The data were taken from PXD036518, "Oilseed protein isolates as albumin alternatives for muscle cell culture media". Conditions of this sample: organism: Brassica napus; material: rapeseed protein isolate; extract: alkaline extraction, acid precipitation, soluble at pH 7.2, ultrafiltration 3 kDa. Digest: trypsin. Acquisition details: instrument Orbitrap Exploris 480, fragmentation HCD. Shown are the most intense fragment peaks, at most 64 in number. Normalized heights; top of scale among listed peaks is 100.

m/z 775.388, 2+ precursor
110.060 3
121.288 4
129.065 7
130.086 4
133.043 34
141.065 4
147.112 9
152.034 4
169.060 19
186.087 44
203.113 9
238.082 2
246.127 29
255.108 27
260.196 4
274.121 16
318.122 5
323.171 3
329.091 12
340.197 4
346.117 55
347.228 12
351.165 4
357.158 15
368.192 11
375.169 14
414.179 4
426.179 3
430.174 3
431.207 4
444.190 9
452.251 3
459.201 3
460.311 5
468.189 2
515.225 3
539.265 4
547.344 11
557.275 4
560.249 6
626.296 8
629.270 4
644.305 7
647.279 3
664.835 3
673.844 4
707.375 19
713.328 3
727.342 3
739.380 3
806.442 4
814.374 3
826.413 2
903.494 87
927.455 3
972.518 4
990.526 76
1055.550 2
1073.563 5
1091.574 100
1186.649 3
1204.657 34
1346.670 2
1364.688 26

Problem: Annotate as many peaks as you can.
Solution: y1 at 147.112 | y2 at 260.196 | y3 at 347.228 | y4 at 460.311 | y5 at 547.344 | y6 at 707.375 | y7 at 806.442 | y8 at 903.494 | y8(2+) at 452.251 | y9 at 990.526 | y10 at 1091.574 | y11 at 1204.657 | y12 at 1364.688 | b2 at 186.087 | b3 at 346.117 | b4 at 459.201 | b5 at 560.249 | b6 at 647.279 | y1-NH3 at 130.086 | y9-H2O at 972.518 | y10-H2O at 1073.563 | y11-H2O at 1186.649 | y12-H2O at 1346.670 | y12-H2O(2+) at 673.844 | b2-NH3 at 169.060 | b3-NH3 at 329.091 | b6-H2O at 629.270 | a3 at 318.122 | a4 at 431.207 | internal C(cam)L-CO at 246.127 | internal C(cam)L at 274.121 | internal PVC(cam) at 357.158 | internal C(cam)LT at 375.169 | internal SPVC(cam) at 444.190 | internal PVC(cam)SL at 557.275 | internal PVC(cam)SLS at 644.305 | imm(C(cam)) at 133.043

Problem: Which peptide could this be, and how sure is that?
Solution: {"GQC(cam)LTSPVC(cam)SLSIK": "99%"}

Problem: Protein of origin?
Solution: (rape) hypothetical protein (DARMORV10_A10P28950.1, A0A817B8J5, Brassica napus), residues 144 to 157; the same sequence is also encoded elsewhere (other genes: 1).

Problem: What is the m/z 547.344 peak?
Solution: You are looking at y5 at m/z 547.344, which corresponds to the last 5 residues (SLSIK), charge 1+.

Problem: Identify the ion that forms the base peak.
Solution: For m/z 1091.574, the assignment is y10: the last 10 residues (TSPVCSLSIK), charge 1+.

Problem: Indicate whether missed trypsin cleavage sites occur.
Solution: The peptide contains none.